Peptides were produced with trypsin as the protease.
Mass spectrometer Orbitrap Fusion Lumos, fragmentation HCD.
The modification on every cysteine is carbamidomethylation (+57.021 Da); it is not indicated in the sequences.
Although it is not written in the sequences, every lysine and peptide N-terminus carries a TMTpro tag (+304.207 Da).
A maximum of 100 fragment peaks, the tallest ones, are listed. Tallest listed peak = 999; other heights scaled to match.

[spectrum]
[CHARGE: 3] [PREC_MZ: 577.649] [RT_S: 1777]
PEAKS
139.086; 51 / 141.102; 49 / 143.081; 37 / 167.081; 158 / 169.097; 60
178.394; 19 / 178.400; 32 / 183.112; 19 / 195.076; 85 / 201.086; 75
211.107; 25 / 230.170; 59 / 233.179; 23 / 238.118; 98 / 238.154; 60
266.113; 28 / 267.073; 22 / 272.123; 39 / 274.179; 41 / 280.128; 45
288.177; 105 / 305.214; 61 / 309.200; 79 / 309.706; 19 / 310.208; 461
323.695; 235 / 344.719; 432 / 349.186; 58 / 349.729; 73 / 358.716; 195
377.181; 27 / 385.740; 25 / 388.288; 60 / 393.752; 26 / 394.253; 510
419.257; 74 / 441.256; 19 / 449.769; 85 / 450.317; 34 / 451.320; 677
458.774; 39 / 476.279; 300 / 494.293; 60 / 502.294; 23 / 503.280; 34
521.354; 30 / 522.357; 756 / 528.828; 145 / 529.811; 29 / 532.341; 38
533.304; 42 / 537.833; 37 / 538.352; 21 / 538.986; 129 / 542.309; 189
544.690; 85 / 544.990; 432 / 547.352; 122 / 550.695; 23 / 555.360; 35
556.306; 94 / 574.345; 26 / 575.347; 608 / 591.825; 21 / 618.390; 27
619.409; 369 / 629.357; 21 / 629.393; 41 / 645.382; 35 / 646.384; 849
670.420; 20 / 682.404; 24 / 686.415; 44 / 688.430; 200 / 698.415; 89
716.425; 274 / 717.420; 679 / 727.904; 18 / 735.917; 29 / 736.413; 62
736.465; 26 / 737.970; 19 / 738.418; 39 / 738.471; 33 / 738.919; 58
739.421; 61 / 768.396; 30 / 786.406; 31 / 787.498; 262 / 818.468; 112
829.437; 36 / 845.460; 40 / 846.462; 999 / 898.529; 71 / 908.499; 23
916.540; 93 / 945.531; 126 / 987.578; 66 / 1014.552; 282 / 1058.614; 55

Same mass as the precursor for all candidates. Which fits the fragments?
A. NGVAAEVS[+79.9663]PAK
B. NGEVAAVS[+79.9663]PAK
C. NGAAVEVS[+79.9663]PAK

Selected: A, NGVAAEVS[+79.9663]PAK.

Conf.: 99%
Marked peaks: 141.102 PA-CO internal | 143.081 AA internal | 169.097 PA internal | 201.086 AE internal | 267.073 VS[+79.9663] internal | 272.123 AAE internal | 305.214 whole tag | 310.208 y3++ | 344.719 y4-H3PO4++ | 394.253 y5-H3PO4++ | 419.257 b1 | 451.320 y1 | 458.774 y6-H3PO4++ | 476.279 b2 | 494.293 y7-H3PO4++ | 522.357 y2 | 529.811 y8-H3PO4++ | 544.990 p-H3PO4+++ | 547.352 a3 | 575.347 b3 | 618.390 a4 | 619.409 y3 | 629.357 b4-NH3 | 646.384 b4 | 688.430 y4-H3PO4 | 717.420 b5 | 768.396 y4-H2O | 786.406 y4 | 787.498 y5-H3PO4 | 818.468 a6 | 829.437 b6-NH3 | 846.462 b6 | 916.540 y6-H3PO4 | 945.531 b7 | 987.578 y7-H3PO4 | 1014.552 b8-H3PO4 | 1058.614 y8-H3PO4